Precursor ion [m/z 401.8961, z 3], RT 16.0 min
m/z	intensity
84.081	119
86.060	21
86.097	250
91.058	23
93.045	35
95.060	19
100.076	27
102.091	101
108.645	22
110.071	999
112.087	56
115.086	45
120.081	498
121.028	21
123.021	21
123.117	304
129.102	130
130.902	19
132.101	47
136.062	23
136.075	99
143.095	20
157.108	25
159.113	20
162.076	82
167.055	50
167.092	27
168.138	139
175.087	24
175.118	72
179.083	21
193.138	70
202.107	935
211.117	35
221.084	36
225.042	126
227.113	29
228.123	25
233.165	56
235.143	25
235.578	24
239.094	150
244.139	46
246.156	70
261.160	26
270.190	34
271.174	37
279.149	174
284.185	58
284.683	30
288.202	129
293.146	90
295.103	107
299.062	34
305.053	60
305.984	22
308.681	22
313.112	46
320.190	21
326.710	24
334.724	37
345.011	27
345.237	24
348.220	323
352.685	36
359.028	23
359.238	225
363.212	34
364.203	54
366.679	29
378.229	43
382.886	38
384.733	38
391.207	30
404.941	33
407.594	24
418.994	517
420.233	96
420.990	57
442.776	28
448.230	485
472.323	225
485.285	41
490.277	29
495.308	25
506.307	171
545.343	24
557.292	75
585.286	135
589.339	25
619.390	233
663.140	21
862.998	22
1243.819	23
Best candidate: RSFGHFIARL
Reliability: 99%
Could also be: nothing close
PTMs: none
Calculated monoisotopic mass: 1202.6673 Da
Precursor mass error: -0.7 ppm
Bonds covered: 8 of 9
From protein: Nonsense-mediated mRNA decay factor SMG5 (SMG5, Q9UPR3)
Residues: 770-779
Observed mass: 1202.666 Da
Peaks accounted for: 132.101 is y1; 288.202 is y2; 359.238 is y3; 472.323 is y4; 619.390 is y5; 244.139 is b2; 391.207 is b3; 448.230 is b4; 585.286 is b5; 293.146 is b5^2; 366.679 is b6^2; 270.190 is y2-18; 271.174 is y2-17; 227.113 is b2-17; 363.212 is a3; 420.233 is a4; 557.292 is a5; 86.097 is immonium L/I; 110.071 is immonium H; 112.087 is immonium R-17; 120.081 is immonium F

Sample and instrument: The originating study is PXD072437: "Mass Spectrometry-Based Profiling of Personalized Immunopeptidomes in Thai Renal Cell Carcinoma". The sample was obtained from Homo sapiens. Conditions of this sample: material: kidney tumour tissue; clinical group: renal cell carcinoma; extract: HLA class I immunopeptides (W6/32 immunoprecipitation); fraction: 5. Digestion: none; peptides measured without protease treatment. The data come from Q Exactive HF.